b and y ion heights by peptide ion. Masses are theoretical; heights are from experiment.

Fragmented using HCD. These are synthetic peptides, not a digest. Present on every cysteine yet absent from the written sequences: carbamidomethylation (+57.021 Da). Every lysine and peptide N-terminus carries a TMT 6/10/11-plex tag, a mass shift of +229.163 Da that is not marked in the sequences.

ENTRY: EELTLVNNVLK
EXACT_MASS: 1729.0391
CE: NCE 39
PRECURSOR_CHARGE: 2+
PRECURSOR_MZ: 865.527
m/z  intensidade  atribuição
359.213  450  b(1)
376.276  1000  y(1)
488.255  860  b(2)
489.360  600  y(2)
588.428  190  y(3)
601.339  510  b(3)
686.424  30  y(10)^2
702.387  670  b(4)
815.471  730  b(5)
816.514  540  y(5)
914.540  450  b(6)
915.582  370  y(6)
1129.714  160  y(8)
1142.625  230  b(8)
1241.694  140  b(9)
1354.778  80  b(10)
1371.841  70  y(10)

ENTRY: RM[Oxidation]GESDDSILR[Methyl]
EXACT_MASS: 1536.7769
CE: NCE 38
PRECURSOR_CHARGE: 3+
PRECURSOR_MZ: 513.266
m/z  intensidade  atribuição
189.135  1000  y(1)
193.639  120  b(1)^2
302.219  290  y(2)
360.189  40  b(4)^2
386.271  20  b(1)
415.303  200  y(3)
461.219  130  b(6)^2
502.335  800  y(4)
518.732  200  b(7)^2
562.248  250  b(8)^2
617.362  530  y(5)
618.790  80  b(9)^2
675.332  50  b(10)^2
732.389  190  y(6)
819.421  210  y(7)
948.463  20  y(8)
1005.485  130  y(9)
1123.489  20  b(8)

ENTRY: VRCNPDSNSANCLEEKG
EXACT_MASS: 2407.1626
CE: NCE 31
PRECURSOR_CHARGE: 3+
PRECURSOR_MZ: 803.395
m/z  intensidade  atribuição
323.189  20  b(3)^2
329.239  30  b(1)
380.210  100  b(4)^2
428.737  30  b(5)^2
433.297  330  y(2)
482.752  40  y(6)^2
485.340  20  b(2)
486.250  1000  b(6)^2
529.766  90  b(7)^2
539.774  30  y(7)^2
562.340  420  y(3)
575.292  10  y(8)^2
586.788  210  b(8)^2
630.304  360  b(9)^2
665.822  350  b(10)^2
691.382  710  y(4)
722.844  470  b(11)^2
759.413  90  b(4)
802.859  420  b(12)^2
804.466  430  y(5)
825.386  20  y(13)^2
859.401  210  b(13)^2
923.922  190  b(14)^2
964.497  210  y(6)
971.493  120  b(6)
988.444  110  b(15)^2
1040.473  40  y(16)^2
1058.525  20  b(7)
1078.540  230  y(7)
1149.577  110  y(8)
1172.568  50  b(8)
1236.609  40  y(9)
1259.600  30  b(9)
1330.637  60  b(10)
1437.684  130  y(11)
1444.680  30  b(11)

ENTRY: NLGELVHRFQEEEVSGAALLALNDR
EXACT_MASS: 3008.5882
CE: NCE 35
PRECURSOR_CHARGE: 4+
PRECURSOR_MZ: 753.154
m/z  intensidade  atribuição
175.119  300  y(1)
259.140  20  y(4)^2
290.146  40  y(2)
344.213  40  b(1)
351.201  20  y(6)^2
404.189  160  y(3)
457.297  30  b(2)
475.272  20  b(10)^3
496.790  20  b(7)^2
514.319  10  b(3)
517.273  410  y(4)
518.286  130  b(11)^3
561.300  200  b(12)^3
574.841  90  b(8)^2
588.310  940  y(5)
604.314  660  b(13)^3
637.337  270  b(14)^3
643.361  130  b(4)
648.375  40  b(9)^2
666.348  130  b(15)^3
673.348  30  y(18)^3
685.355  310  b(16)^3
701.394  860  y(6)
709.034  150  b(17)^3
712.404  120  b(10)^2
732.713  70  b(18)^3
756.445  120  b(5)
776.925  130  b(11)^2
814.478  400  y(7)
841.447  280  b(12)^2
855.514  90  b(6)
885.515  310  y(8)
905.968  1000  b(13)^2
955.502  260  b(14)^2
999.018  110  b(15)^2
1013.574  180  y(10)
1027.529  370  b(16)^2
1063.047  420  b(17)^2
1098.566  470  b(18)^2
1100.606  230  y(11)
1155.108  80  b(19)^2
1199.674  30  y(12)

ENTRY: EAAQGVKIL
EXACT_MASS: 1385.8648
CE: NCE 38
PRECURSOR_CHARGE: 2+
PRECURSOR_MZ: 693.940
m/z  intensidade  atribuição
132.102  10  y(1)
359.213  490  b(1)
430.250  350  b(2)
501.287  290  b(3)
571.850  1000  b(7)^2
602.444  320  y(3)
628.392  460  b(8)^2
629.346  320  b(4)
686.367  260  b(5)
701.512  80  y(4)
758.534  270  y(5)
785.435  280  b(6)
886.592  160  y(6)
957.629  180  y(7)
1028.667  230  y(8)

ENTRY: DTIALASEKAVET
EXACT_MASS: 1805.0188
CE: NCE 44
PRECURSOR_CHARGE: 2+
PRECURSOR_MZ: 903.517
m/z  intensidade  atribuição
345.197  1000  b(1)
446.245  950  b(2)
559.329  650  b(3)
630.366  780  b(4)
694.414  70  b(9)^2
729.932  30  b(10)^2
743.450  300  b(5)
776.472  40  y(5)
814.487  160  b(6)
901.519  70  b(7)
905.514  10  y(6)
992.546  20  y(7)
1030.562  40  b(8)
1063.583  20  y(8)
1176.667  10  y(9)
1247.704  10  y(10)

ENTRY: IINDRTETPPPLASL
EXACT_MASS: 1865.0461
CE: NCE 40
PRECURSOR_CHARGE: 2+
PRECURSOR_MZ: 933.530
m/z  intensidade  atribuição
132.102  161  y(1)
219.134  271  y(2)
290.171  49  y(3)
343.254  951  b(1)
456.338  370  b(2)
500.308  161  y(5)
536.303  568  b(7)^2
586.827  370  b(8)^2
597.361  741  y(6)
635.354  444  b(9)^2
683.880  1000  b(10)^2
685.408  580  b(4)
694.413  321  y(7)
732.406  321  b(11)^2
788.948  198  b(12)^2
824.467  210  b(13)^2
841.509  49  b(5)
1071.600  271  b(7)
1172.647  123  b(8)
1181.652  74  y(11)
1523.806  37  y(14)

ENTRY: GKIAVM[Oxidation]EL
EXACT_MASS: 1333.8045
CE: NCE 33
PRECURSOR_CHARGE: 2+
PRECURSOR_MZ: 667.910
m/z  intensidade  atribuição
132.102  10  y(1)
261.145  20  y(2)
287.192  30  b(1)
408.180  110  y(3)
414.789  560  b(4)^2
464.323  1000  b(5)^2
507.248  10  y(4)
537.841  460  b(6)^2
602.362  530  b(7)^2
644.450  60  b(2)
757.534  40  b(3)
828.571  90  b(4)
927.639  80  b(5)

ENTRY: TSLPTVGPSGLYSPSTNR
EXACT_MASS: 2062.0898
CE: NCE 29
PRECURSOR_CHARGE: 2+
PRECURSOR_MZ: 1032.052
m/z  intensidade  atribuição
175.119  110  y(1)
289.162  30  y(2)
331.218  230  b(1)
390.210  20  y(3)
418.250  670  b(2)
477.242  10  y(4)
531.334  1000  b(3)
574.294  170  y(5)
628.387  40  b(4)
661.326  110  y(6)
667.839  10  y(13)^2
729.434  240  b(5)
766.889  50  y(15)^2
824.390  90  y(7)
828.503  320  b(6)
885.524  150  b(7)
937.474  30  y(8)
994.495  50  y(9)
1069.609  20  b(9)
1081.527  20  y(10)
1126.631  40  b(10)
1178.580  210  y(11)
1235.601  600  y(12)
1239.715  60  b(11)
1334.670  130  y(13)
1402.778  50  b(12)
1435.718  90  y(14)
1489.810  100  b(13)
1532.770  940  y(15)
1645.854  70  y(16)
1732.886  110  y(17)
1888.985  40  b(17)